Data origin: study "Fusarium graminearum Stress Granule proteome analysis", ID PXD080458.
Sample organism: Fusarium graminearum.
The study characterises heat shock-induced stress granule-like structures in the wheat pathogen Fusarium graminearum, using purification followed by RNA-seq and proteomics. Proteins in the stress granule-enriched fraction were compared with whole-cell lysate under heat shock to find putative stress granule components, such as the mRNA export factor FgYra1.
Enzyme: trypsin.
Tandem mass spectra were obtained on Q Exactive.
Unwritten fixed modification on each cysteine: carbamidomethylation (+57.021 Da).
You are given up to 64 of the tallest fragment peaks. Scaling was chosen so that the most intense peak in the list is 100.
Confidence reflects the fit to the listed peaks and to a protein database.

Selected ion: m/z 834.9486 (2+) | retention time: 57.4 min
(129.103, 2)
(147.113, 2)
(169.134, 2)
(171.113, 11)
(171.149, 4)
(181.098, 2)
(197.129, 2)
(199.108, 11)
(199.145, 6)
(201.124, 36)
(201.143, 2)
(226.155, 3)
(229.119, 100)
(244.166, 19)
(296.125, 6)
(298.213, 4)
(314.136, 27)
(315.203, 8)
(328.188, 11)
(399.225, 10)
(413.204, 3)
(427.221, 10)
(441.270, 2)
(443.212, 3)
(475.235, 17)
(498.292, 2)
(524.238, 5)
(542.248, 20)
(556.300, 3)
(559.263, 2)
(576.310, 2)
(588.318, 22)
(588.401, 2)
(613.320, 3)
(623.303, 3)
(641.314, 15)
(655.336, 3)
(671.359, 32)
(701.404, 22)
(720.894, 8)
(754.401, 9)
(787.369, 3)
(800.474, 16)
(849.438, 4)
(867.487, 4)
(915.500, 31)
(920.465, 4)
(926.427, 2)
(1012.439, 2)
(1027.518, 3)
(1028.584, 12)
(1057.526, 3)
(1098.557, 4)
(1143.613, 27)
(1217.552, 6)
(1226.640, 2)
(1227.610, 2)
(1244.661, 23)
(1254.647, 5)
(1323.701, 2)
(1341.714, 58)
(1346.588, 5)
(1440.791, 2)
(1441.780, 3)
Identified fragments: 147.113: y1 +K | 244.166: y2 +P | 315.203: y3 +A | 475.235: y4 +C | 588.318: y5 +L | 701.404: y6 +I | 800.474: y7 +V | 915.500: y8 +D | 1028.584: y9 +I | 1143.613: y10 +D | 1244.661: y11 +T | 1341.714: y12 +P | 671.359: y12(2+) | 1440.791: y13 +V | 720.894: y13(2+) | 229.119: b2 +VE | 328.188: b3 +V | 641.314: b6 +PTD | 754.401: b7 +I | 129.103: y1-H2O | 226.155: y2-H2O | 1226.640: y11-H2O | 1323.701: y12-H2O | 623.303: b6-H2O | 201.124: a2 | 613.320: a6 | 169.134: internal VP-CO | 171.113: internal PT-CO | 181.098: internal PT-H2O | 197.129: internal VP | 199.108: internal PT | 296.125: internal PTD-H2O | 314.136: internal PTD | 413.204: internal VPTD | 427.221: internal EVPT | 441.270: internal IDVI | 443.212: internal DIDV | 542.248: internal PTDID
Best candidate: VEVPTDIDVILCAPK
Chance of being right: 99%
Modified residues: only the fixed ones
Share of listed intensity explained: 86%
Backbone bonds with an ion: 13 of 14
Species: Gibberella zeae
Precursor neutral mass: 1667.883 Da